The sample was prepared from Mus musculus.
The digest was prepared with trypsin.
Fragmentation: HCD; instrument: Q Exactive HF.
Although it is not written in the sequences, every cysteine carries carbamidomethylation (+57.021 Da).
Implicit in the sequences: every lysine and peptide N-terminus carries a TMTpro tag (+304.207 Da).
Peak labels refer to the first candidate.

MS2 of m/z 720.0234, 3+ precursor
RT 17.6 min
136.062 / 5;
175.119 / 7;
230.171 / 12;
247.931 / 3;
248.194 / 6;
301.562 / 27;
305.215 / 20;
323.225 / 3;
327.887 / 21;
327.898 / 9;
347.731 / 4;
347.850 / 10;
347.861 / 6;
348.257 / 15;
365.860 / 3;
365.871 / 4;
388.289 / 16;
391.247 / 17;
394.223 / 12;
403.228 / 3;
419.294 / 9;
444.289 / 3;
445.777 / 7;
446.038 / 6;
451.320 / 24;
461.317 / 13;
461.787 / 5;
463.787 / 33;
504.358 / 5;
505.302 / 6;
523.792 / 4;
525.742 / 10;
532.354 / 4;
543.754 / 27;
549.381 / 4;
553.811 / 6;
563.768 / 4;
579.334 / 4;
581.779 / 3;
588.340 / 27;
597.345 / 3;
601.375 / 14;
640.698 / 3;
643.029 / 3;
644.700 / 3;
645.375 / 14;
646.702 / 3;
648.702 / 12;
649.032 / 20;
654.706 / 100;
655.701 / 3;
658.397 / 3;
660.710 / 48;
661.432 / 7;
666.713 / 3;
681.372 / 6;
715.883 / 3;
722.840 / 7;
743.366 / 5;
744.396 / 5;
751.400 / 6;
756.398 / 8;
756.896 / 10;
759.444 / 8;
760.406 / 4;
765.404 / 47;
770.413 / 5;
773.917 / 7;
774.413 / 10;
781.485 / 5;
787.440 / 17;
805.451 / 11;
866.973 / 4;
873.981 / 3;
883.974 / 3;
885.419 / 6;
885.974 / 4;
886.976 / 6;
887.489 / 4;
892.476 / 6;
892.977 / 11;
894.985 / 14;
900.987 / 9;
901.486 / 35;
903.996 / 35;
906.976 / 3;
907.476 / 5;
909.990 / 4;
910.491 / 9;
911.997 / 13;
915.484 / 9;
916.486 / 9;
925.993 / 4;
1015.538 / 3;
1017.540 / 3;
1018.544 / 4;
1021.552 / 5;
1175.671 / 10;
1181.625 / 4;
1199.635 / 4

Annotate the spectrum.
451.320: y1 +K
347.731: y3++ +SR
781.485: y4 +S
391.247: y4++
505.302: y6++ +VE
461.317: b1 +R
532.354: b2 +A
885.419: b5 +S(+79.97)GE
1175.671: y8-H3PO4
588.340: y8-H3PO4++
681.372: y10-H3PO4++
601.375: b3-H3PO4
658.397: b4-H3PO4
787.440: b5-H3PO4
394.223: b5-H3PO4++
504.358: a2
305.215: cleaved tag

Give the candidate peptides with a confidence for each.
RAS(+79.97)GEPS(+79.97)VESSRK (secure)

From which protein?
Dihydropyrimidinase-related protein 2 (Dpysl2, A0AAQ4VMY7), residues 84 to 96.

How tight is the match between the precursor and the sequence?
Referenced to the computed m/z of 720.0232, the error is +0.3 ppm.